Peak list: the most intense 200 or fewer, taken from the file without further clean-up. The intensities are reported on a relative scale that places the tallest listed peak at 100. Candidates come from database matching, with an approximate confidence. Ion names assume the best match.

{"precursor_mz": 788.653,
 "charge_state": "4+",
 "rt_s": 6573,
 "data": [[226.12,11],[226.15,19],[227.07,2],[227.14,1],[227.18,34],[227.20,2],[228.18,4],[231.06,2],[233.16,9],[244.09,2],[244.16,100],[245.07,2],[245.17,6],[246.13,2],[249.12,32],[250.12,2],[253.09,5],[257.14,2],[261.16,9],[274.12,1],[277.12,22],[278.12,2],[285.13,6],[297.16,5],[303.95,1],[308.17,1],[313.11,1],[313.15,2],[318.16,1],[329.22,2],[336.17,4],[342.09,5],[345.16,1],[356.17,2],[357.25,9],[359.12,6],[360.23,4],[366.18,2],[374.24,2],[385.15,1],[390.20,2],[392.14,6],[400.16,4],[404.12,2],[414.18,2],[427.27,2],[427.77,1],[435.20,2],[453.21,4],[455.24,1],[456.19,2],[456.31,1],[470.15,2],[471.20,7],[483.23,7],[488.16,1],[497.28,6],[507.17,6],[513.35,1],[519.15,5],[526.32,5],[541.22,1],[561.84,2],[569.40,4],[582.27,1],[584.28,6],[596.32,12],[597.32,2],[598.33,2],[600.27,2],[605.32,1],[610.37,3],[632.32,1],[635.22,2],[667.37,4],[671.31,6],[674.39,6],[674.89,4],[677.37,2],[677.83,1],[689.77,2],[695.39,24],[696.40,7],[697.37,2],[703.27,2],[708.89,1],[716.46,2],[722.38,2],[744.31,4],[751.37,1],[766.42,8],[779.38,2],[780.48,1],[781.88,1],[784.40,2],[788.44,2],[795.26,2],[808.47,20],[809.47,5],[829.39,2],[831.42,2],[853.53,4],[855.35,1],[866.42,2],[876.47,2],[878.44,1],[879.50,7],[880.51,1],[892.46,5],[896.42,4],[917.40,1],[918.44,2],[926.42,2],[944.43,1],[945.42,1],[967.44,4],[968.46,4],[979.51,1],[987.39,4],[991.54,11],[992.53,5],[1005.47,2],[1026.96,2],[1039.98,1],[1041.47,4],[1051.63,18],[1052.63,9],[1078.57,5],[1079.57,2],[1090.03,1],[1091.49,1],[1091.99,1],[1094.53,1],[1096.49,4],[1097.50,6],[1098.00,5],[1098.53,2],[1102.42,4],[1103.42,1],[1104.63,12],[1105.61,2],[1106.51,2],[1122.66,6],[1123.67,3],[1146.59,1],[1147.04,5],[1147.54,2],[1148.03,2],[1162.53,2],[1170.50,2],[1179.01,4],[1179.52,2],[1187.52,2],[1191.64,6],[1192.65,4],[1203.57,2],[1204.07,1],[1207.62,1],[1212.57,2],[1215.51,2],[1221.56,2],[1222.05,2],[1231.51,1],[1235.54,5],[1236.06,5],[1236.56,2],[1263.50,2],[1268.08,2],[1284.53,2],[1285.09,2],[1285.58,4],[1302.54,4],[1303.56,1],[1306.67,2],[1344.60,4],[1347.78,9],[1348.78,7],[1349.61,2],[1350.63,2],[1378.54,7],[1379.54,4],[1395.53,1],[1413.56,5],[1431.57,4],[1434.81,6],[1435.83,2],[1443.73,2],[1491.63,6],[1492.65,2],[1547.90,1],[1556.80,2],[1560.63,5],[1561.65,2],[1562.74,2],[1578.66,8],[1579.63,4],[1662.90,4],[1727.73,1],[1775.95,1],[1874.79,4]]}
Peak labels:
226.15,y2-H2O
227.14,y2-NH3
227.18,b2
228.18,b2 iso1
244.16,y2
245.17,y2 iso1
297.16,internal PQA
313.15,internal SPQ
318.16,internal PTH-H2O
336.17,internal PTH
345.16,internal C(+57.02)LA
356.17,internal AFH
357.25,y3
359.12,internal DDQ
360.23,internal FLV
366.18,internal HDI
374.24,b3
392.14,internal FED
400.16,internal FHD
404.12,internal DQC(+57.02)
427.27,y7^2
427.77,y7^2 iso1
453.21,internal HDIS
456.31,y4
471.20,internal AFHD
483.23,internal PTHF
488.16,internal EDDQ
497.28,internal HFLV
507.17,internal FEDD
519.15,internal DDQC(+57.02)
526.32,y9^2
561.84,y10^2
569.40,y5
596.32,internal PTHFL
597.32,internal PTHFL iso1
674.39,y12^2
674.89,y12^2 iso1
695.39,internal PTHFLV
716.46,y6
853.53,y7
1051.63,y9
1052.63,y9 iso1
1122.66,y10
1123.67,y10 iso1
1347.78,y12
1348.78,y12 iso1
1434.81,y13
1547.90,y14
1662.90,y15
Peptide: IIFEDDQC(+57.02)LAFHDISPQAPTHFLVIPK [90%]
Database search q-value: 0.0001; Neutral mass: 3150.583 Da

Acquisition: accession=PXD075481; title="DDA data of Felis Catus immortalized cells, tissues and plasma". The sample derives from Felis catus. Conditions of this sample: material: brain tissue; health: healthy. Protease: trypsin. Acquisition details: instrument Q Exactive HF, fragmentation HCD.